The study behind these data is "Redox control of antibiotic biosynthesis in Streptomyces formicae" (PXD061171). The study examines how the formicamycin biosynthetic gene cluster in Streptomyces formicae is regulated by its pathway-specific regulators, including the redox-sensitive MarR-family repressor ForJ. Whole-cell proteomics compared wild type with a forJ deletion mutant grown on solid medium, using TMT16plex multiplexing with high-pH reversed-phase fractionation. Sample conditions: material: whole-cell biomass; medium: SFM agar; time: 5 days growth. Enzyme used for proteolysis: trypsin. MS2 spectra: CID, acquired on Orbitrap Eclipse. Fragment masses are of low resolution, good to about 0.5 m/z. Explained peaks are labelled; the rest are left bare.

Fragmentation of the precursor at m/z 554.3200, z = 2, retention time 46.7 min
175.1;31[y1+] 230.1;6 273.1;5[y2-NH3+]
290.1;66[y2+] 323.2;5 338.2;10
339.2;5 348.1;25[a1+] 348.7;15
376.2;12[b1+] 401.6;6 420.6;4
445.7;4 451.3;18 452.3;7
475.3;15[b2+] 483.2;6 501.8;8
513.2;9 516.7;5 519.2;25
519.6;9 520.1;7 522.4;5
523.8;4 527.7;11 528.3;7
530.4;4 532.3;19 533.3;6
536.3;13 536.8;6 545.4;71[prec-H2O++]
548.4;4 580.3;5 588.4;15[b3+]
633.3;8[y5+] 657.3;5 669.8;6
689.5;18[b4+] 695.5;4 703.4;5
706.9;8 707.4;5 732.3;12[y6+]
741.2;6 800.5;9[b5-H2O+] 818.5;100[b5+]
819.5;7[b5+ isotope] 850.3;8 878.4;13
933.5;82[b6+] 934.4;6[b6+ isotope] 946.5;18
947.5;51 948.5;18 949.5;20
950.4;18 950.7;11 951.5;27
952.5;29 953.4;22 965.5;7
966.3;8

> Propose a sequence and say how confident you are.
[TMTpro]-AVLTEDR
Conf.: confident

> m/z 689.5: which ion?
Ion: b4+. m/z: 689.5. Corresponds to the first 4 residues (AVLT), charge 1+.